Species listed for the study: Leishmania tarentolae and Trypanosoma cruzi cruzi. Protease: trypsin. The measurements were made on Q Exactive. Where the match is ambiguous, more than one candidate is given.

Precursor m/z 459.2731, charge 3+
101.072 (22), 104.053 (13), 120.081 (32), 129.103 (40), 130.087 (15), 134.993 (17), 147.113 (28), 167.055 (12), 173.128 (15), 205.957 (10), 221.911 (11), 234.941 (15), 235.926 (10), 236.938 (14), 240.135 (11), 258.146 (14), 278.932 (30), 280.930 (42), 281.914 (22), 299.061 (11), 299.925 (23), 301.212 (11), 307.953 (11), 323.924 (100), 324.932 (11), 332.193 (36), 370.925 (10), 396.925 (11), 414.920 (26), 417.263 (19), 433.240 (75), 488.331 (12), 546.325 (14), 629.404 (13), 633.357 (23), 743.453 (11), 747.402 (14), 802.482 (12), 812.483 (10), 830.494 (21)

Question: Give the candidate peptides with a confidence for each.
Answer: LFRLVNSLTGQK - almost certain, 99%

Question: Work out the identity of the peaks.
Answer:
| m/z | ion |
|---|---|
| 101.072 | immonium Q |
| 120.081 | immonium F |
| 129.103 | y1-H2O |
| 130.087 | y1-NH3 |
| 147.113 | y1 |
| 258.146 | y2-NH3 |
| 332.193 | y3 |
| 417.263 | b3 |
| 433.240 | y4 |
| 546.325 | y5 |
| 633.357 | y6 |
| 743.453 | b6 |
| 747.402 | y7 |
| 812.483 | b7-H2O |
| 830.494 | b7 |

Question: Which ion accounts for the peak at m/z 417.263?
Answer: Peak m/z 417.263 -> b3: the first 3 residues (LFR), charge 1+.